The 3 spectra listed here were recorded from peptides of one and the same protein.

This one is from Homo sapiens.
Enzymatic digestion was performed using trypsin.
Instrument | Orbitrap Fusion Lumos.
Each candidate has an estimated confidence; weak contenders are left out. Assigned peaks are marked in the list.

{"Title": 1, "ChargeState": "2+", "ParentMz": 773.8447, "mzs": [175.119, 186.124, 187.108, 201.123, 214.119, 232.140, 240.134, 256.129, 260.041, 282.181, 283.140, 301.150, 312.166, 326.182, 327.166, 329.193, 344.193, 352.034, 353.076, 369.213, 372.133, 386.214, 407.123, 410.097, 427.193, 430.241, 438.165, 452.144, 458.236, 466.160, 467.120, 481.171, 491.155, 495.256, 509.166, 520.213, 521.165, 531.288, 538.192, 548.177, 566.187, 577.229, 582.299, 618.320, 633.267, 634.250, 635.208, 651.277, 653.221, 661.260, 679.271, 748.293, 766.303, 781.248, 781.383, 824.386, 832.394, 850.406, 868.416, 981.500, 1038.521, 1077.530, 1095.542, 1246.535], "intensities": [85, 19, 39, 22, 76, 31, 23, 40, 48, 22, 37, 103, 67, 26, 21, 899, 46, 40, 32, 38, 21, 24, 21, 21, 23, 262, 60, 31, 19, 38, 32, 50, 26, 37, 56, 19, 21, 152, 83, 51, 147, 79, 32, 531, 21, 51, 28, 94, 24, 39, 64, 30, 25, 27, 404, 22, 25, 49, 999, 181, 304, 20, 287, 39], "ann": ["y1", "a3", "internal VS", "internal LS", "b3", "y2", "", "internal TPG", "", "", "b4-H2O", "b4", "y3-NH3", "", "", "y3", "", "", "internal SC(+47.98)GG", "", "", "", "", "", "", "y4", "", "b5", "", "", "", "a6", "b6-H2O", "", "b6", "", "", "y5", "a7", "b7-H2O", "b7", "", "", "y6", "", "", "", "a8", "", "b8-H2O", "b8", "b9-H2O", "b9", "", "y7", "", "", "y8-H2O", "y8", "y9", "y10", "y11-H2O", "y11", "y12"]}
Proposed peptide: GGVSC(+47.98)GGLSYSTTPGR - high

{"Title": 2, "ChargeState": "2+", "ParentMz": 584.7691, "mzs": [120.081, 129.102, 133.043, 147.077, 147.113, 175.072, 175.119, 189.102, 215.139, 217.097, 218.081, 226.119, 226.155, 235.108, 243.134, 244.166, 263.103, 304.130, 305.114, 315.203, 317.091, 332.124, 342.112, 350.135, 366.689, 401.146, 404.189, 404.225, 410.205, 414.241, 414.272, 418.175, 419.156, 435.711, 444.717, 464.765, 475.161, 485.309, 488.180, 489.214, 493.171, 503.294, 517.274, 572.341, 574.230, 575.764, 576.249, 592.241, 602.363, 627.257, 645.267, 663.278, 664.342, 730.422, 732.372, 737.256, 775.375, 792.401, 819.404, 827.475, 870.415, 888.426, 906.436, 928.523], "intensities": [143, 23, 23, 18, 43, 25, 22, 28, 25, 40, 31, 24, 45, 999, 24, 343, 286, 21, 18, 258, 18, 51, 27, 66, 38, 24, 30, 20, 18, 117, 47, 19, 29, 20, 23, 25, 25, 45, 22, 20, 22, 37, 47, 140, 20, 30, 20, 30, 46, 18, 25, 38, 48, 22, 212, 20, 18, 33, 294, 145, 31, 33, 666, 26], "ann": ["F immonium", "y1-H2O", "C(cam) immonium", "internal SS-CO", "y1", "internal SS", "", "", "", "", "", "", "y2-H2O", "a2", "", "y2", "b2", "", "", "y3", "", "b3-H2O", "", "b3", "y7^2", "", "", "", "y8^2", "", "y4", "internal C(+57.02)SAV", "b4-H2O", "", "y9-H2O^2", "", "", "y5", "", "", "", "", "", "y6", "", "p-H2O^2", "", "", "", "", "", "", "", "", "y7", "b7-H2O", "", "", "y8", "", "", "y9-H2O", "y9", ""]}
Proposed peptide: N(+0.98)FSSC(+57.02)SAVAPK - very high

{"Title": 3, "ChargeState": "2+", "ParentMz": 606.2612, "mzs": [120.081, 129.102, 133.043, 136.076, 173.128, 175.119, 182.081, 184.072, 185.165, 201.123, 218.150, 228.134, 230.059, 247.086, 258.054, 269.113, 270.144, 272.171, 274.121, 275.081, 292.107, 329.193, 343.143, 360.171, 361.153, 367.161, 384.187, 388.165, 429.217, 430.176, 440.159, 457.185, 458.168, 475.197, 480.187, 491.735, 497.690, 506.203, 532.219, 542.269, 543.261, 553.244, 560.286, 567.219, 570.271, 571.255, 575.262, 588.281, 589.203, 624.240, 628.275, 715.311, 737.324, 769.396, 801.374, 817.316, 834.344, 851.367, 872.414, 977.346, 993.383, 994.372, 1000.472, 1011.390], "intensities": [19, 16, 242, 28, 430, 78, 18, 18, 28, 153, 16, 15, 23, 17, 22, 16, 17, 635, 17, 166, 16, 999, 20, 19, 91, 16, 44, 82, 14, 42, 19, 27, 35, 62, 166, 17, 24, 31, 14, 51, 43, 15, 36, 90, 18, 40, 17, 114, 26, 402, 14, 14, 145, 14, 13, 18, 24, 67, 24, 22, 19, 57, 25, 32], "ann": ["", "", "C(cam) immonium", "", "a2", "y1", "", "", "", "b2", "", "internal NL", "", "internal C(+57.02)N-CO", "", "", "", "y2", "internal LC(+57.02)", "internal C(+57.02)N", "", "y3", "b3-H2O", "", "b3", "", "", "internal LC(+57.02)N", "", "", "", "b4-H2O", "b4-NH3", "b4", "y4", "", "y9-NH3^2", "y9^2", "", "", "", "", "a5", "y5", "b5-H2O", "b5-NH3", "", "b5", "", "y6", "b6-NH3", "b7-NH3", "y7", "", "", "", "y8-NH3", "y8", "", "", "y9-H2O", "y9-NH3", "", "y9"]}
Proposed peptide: SLC(+57.02)NLGSC(+47.98)GPR - high

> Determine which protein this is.
Keratin, type II cuticular Hb5 (KRT85, P78386).

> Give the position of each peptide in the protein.
NFSSCSAVAPK (17-27), SLCNLGSCGPR (55-65), GGVSCGGLSYSTTPGR (450-465).

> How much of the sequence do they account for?
They cover 38 of 507 residues (7%).